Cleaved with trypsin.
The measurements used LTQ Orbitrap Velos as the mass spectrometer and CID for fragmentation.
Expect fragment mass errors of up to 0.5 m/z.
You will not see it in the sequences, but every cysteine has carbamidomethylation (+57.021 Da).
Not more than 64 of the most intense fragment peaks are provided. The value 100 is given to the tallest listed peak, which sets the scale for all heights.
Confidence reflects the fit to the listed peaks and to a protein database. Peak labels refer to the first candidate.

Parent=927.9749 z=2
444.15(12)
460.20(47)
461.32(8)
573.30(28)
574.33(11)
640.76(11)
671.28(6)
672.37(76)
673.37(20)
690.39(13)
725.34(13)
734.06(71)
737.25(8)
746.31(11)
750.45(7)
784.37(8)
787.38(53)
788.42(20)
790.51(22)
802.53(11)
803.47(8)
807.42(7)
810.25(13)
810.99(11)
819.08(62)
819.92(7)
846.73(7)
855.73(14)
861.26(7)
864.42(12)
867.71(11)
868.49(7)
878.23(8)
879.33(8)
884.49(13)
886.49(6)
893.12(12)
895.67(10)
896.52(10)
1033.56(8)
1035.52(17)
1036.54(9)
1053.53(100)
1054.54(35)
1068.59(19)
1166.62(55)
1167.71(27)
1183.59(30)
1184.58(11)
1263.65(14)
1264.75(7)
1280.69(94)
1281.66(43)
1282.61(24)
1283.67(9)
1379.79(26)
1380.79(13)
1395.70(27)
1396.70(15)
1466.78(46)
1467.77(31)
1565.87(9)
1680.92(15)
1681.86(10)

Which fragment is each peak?
- 460.20: y4
- 573.30: y5 +I
- 672.37: y6 +V
- 787.38: y7 +D
- 1053.53: y9 +EH
- 1166.62: y10 +L
- 1280.69: y11 +N
- 640.76: y11²⁺
- 1379.79: y12 +V
- 690.39: y12²⁺
- 1466.78: y13 +S
- 734.06: y13²⁺
- 790.51: y14²⁺ +I
- 819.08: y15²⁺ +G
- 884.49: y16²⁺ +M
- 802.53: b8
- 1068.59: b10 +EH
- 1183.59: b11 +D
- 1395.70: b13 +VI
- 1565.87: b15 +GI
- 1680.92: b16 +D
- 1035.52: y9-H2O
- 1263.65: y11-NH3
- 671.28: b7-H2O
- 784.37: b8-H2O
- 461.32: y4 isotope
- 574.33: y5 isotope
- 673.37: y6 isotope
- 788.42: y7 isotope
- 1054.54: y9 isotope
- 1167.71: y10 isotope
- 1184.58: b11 isotope
- 1281.66: y11 isotope
- 1380.79: y12 isotope
- 1396.70: b13 isotope
- 1467.77: y13 isotope
- 1681.86: b16 isotope

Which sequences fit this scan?
- SMGISVNLEHDVIGIDR, 0.99

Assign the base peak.
The signal at m/z 1053.53 is annotated y9: the last 9 residues (EHDVIGIDR), charge 1+.

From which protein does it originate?
NADH oxidase (NOxase) (nox, Q601A3, Mesomycoplasma hyopneumoniae), residues 68 to 84.